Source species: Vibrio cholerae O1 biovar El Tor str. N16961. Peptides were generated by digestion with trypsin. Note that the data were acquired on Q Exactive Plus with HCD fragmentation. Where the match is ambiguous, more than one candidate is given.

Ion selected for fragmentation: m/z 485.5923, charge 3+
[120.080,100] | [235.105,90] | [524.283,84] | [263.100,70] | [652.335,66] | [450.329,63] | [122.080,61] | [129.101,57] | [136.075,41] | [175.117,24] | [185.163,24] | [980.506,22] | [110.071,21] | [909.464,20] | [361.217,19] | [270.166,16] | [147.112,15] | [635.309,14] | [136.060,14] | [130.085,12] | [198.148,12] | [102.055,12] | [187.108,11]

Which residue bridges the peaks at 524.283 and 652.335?
The gap comes to 128.052. The residue that fits is glutamine (Q), residue mass 128.059.

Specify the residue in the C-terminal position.
R = arginine.

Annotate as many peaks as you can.
mz,ion
175.117,y1
361.217,y3
524.283,y4
652.335,y5
909.464,y8
980.506,y9
263.100,b2
635.309,y5-NH3
235.105,a2
187.108,internal SV
120.080,imm F
136.075,imm Y

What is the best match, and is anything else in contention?
DFVIATGVQYSVR
Est. probability: 99%

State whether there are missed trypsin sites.
There are none.

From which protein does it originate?
GDP-mannose 4,6-dehydratase (gmd, Q06952), residues 249 to 261.